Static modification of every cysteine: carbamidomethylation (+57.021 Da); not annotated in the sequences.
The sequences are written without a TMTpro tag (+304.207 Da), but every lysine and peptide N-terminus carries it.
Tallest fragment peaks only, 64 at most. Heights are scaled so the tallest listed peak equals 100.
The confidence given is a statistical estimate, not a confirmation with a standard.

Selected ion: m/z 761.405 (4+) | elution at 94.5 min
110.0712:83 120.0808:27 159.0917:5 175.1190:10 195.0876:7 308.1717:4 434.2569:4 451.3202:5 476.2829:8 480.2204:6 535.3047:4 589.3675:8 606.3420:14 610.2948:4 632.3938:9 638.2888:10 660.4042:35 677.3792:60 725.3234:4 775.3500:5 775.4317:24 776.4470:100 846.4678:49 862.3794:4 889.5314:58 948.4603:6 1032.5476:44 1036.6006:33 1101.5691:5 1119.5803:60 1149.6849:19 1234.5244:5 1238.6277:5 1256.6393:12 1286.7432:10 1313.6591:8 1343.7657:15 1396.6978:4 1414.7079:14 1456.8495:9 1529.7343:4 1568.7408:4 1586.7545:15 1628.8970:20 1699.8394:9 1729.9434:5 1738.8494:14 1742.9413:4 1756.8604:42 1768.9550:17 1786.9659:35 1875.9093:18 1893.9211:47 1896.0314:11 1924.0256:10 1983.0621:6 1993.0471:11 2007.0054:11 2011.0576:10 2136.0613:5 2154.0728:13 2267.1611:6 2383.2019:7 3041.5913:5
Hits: {"ETAAVIFLHGLGDTGHSWADALSTIR": "high"}
Chemical formula: C130[13C]7H213N35[15N]2O41; Monoisotopic mass: 3041.5895 Da; Intensity explained: 94%; Backbone bonds with an ion: 23 of 25; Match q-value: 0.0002; Protein match: Acyl-protein thioesterase 2 (Lypla2, Q9QYL8); Protein positions: 23-48; Taxon: Rattus norvegicus; Stretches of unproven order: S23-I25
Matched peaks:
110.0712 83 H immonium
120.0808 27 F immonium
159.0917 5 W immonium
175.1190 10 y1
195.0876 7 internal HG
308.1717 4 internal LHG
434.2569 4 b1
451.3202 5 n/a
476.2829 8 y4
480.2204 6 n/a
535.3047 4 b2
589.3675 8 y5
606.3420 14 b3
610.2948 4 n/a
632.3938 9 n/a
638.2888 10 n/a
660.4042 35 y6
677.3792 60 b4
725.3234 4 n/a
775.3500 5 n/a
775.4317 24 y7
776.4470 100 b5
846.4678 49 y8
862.3794 4 n/a
889.5314 58 b6
948.4603 6 n/a
1032.5476 44 y9
1036.6006 33 b7
1101.5691 5 y10-H2O
1119.5803 60 y10
1149.6849 19 b8
1234.5244 5 n/a
1238.6277 5 y11-H2O
1256.6393 12 y11
1286.7432 10 b9
1313.6591 8 y12
1343.7657 15 b10
1396.6978 4 y13-H2O
1414.7079 14 y13
1456.8495 9 b11
1529.7343 4 y14
1568.7408 4 y15-H2O
1586.7545 15 y15
1628.8970 20 b13
1699.8394 9 y16
1729.9434 5 b14
1738.8494 14 y17-H2O
1742.9413 4 n/a
1756.8604 42 y17
1768.9550 17 b15-H2O
1786.9659 35 b15
1875.9093 18 y18-H2O
1893.9211 47 y18
1896.0314 11 a16
1924.0256 10 b16
1983.0621 6 a17
1993.0471 11 b17-H2O
2007.0054 11 y19
2011.0576 10 b17
2136.0613 5 y20-H2O
2154.0728 13 y20
2267.1611 6 y21
2383.2019 7 b20
3041.5913 5 n/a

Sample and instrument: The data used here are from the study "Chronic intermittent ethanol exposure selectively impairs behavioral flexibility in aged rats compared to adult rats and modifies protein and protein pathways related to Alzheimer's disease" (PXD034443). This one is from Rattus norvegicus. Young adult (8 weeks) and aged (70 weeks) rats received ethanol or water by gavage every other day ten times, then were tested for spatial memory and behavioral flexibility. Hippocampal proteomes and phosphoproteomes were compared between ethanol- and water-treated rats within each age group using TMTpro multiplexing, with one plex per age group fractionated into many runs. Sample details: material: hippocampus; time: young adult (8 weeks old at start); tmt mix: ethanol gavage and water gavage rats; fraction: 11. The protease used was trypsin. Measurements were performed with Q Exactive HF as the instrument.